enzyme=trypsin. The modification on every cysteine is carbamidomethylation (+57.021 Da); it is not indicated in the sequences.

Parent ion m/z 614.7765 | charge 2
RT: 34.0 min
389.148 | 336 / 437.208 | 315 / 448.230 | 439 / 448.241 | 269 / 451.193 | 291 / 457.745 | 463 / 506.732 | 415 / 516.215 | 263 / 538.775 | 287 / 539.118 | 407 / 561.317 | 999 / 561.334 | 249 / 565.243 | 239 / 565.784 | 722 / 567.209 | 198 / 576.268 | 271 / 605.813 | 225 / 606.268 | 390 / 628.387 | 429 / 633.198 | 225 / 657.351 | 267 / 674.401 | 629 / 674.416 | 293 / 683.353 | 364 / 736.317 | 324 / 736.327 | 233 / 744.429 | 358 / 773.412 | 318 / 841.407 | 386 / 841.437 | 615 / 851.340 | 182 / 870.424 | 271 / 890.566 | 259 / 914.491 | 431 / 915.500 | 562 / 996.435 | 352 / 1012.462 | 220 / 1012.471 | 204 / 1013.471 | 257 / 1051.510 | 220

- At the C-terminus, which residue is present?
  Arginine, symbol R.

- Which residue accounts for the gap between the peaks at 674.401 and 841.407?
  That is a gap of 167.006, so it matches serine (S) with phosphorylation (residue mass 166.998).

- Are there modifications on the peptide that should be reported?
  Yes, the peptide carries phosphorylation on S5.

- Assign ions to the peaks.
  y(3) +CLR 448.230 | y(4) +I 561.317 | y(5) +L 674.401 | y(6) +S[Phospho] 841.407 | y(8) +GN 1012.462 | y(8) 2+ 506.732 | y(8)-H3PO4 914.491 | y(8)-H3PO4 2+ 457.745 | precursor-H3PO4 2+ 565.784 | precursor-NH3 2+ 606.268 | y(8) iso1 1013.471

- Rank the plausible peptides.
  SEGNS[Phospho]LICLR [99%]

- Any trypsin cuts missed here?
  The peptide contains none.

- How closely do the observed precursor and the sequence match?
  Computed m/z 614.7732, giving +5.3 ppm error.